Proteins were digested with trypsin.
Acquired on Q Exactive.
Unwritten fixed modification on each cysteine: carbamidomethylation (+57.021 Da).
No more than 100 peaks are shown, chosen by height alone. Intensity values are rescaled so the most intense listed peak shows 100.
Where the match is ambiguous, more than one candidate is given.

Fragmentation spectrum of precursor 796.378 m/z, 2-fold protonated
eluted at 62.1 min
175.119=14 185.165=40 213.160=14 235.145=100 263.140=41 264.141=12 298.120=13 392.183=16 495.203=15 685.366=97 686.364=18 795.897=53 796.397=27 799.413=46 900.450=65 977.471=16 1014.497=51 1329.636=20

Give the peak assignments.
[(175.12, "y1"), (235.15, "a2"), (263.14, "b2"), (264.14, "b2 isotope"), (392.18, "b3"), (685.37, "y6"), (686.36, "y6 isotope"), (799.41, "y7"), (900.45, "y8"), (1014.50, "y9"), (1329.64, "y11")]

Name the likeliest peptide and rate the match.
YVEWNTNPGEQVR
Confidence in the match: confident, 99%

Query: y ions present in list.
y1, y6, y7, y8, y9 and y11.

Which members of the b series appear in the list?
b2 and b3.